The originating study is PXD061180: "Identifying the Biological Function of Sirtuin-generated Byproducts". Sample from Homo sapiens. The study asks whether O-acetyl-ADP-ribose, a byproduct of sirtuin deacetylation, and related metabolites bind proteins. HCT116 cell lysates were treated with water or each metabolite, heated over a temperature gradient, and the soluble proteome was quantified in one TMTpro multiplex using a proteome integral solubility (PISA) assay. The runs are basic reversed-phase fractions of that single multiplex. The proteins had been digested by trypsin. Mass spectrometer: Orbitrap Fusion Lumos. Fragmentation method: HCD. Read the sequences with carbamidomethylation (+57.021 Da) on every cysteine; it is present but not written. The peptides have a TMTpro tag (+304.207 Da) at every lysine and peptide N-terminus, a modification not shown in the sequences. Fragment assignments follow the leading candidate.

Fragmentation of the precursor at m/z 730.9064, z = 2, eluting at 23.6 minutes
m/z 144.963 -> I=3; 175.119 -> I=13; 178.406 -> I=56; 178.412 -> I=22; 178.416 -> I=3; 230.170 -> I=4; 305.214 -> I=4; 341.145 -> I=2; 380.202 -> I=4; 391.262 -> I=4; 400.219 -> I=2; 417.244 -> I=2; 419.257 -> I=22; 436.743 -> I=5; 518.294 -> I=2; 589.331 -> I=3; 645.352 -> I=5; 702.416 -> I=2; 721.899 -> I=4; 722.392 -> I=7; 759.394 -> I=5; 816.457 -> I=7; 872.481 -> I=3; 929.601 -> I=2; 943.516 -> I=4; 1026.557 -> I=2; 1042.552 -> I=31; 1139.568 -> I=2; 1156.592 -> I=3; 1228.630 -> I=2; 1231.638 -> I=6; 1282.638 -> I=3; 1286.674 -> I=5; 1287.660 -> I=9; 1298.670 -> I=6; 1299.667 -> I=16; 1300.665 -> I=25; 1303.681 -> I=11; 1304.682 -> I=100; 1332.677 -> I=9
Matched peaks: y1 = 175.12 | y3 = 417.24 | y4 = 518.29 | y5 = 589.33 | y6 = 702.42 | y7 = 816.46 | y9 = 1042.55 | b1 = 419.26 | b3 = 645.35 | b4 = 759.39 | b5 = 872.48 | b6 = 943.52 | y3-NH3 = 400.22 | b7-H2O = 1026.56 | a1 = 391.26 | parent-H2O++ = 721.90 | parent-NH3++ = 722.39 | PEN internal = 341.15 | tag ion = 305.21
Putative peptide: NPENLATLER [99%]
PTMs: only the fixed ones
Chemical formula: C56[13C]7H106N16[15N]2O21
Precursor mass error: +1.8 ppm
Bond coverage: 7 of 9
Protein: Eukaryotic translation initiation factor 3 subunit K (EIF3K, Q9UBQ5)
Protein's organism: Homo sapiens
Neutral mass: 1459.798 Da
Cleavage: one end was not made by the enzyme